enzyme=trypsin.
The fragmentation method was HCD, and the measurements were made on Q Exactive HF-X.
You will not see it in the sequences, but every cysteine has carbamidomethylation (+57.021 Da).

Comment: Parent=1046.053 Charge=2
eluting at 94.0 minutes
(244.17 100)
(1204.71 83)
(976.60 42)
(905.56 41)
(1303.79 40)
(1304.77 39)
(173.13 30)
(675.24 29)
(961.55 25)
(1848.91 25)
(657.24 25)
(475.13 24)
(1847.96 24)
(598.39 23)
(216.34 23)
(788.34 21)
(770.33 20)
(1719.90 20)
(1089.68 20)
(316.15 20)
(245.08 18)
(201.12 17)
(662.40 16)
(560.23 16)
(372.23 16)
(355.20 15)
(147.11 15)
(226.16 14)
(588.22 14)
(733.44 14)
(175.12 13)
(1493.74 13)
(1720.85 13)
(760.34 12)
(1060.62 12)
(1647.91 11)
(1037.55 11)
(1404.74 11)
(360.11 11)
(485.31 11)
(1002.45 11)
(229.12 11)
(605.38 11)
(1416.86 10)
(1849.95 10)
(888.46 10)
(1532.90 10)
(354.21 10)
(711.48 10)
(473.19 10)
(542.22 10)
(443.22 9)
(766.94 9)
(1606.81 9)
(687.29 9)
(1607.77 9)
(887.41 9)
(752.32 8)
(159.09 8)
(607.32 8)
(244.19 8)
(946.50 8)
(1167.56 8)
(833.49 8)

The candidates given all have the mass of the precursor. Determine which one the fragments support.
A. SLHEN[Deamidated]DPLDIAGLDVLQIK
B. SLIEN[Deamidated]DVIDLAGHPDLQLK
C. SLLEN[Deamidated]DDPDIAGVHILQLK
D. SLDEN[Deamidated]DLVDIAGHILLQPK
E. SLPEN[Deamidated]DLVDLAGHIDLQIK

D
Tally of matched b and y ions: 2 for A, 2 for B, 4 for C, 23 for D and 2 for E.

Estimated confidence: 98%
Labelled peaks:
ion	m/z
y_1	147.11
a_2	173.13
b_2	201.12
y_2-18	226.16
int. LD	229.12
y_2	244.17
int. DE	245.08
b_3	316.15
y_3-18	354.21
y_3-17	355.20
int. DEN[Deamidated]	360.11
y_3	372.23
int. LDEN[Deamidated]	473.19
y_4	485.31
b_5-18	542.22
b_5	560.23
y_5	598.39
b_6-18	657.24
b_6	675.24
y_6	711.48
a_7	760.34
b_7-18	770.33
b_7	788.34
b_8	887.41
y_16^2	888.46
y_8	905.56
y_9	976.60
precursor-17^2	1037.55
y_10	1089.68
y_11	1204.71
y_12	1303.79
y_13	1416.86
b_14	1493.74
b_15	1606.81
b_16	1719.90
b_17	1847.96